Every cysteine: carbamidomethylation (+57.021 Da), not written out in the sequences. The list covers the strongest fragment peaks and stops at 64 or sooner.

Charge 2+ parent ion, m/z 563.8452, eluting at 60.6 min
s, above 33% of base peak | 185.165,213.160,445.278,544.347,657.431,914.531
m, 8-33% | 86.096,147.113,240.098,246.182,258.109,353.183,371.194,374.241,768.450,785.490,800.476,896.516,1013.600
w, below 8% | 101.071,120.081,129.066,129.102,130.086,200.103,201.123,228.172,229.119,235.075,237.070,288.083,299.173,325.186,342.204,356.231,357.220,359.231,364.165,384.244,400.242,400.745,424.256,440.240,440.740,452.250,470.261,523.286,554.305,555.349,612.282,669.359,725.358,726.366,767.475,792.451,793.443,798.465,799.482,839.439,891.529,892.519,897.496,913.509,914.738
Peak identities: 147.11 is y1; 246.18 is y2; 374.24 is y3; 445.28 is y4; 544.35 is y5; 657.43 is y6; 785.49 is y7; 914.53 is y8; 1013.60 is y9; 213.16 is b2; 342.20 is b3; 470.26 is b4; 129.10 is y1-H2O; 130.09 is y1-NH3; 228.17 is y2-H2O; 356.23 is y3-H2O; 896.52 is y8-H2O; 452.25 is b4-H2O; 185.17 is a2; 200.10 is int AQ; 201.12 is int VE-CO; 229.12 is int VE; 240.10 is int EQ-H2O; 258.11 is int EQ; 299.17 is int VAQ; 353.18 is int EQL-H2O; 371.19 is int EQL; 86.10 is immonium L/I; 101.07 is immonium Q
Suggested sequence: LVEQLVAQVK [99%]
Modified residues: none
Monoisotopic mass: 1125.6758 Da
Precursor mass error: +0.1 ppm
Cleavages seen: 9 of 9
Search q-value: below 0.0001
Order taken from the database: none

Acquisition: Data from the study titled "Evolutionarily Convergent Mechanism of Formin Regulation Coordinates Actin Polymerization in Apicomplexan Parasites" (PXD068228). The sample originates from Toxoplasma gondii ME49. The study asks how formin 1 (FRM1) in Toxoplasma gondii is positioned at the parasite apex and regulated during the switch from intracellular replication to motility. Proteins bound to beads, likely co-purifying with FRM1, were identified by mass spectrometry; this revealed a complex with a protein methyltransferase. Experimental condition: strain: ME49; extract: in-gel tryptic digest. The digestion used trypsin. Source instrument: Orbitrap Eclipse.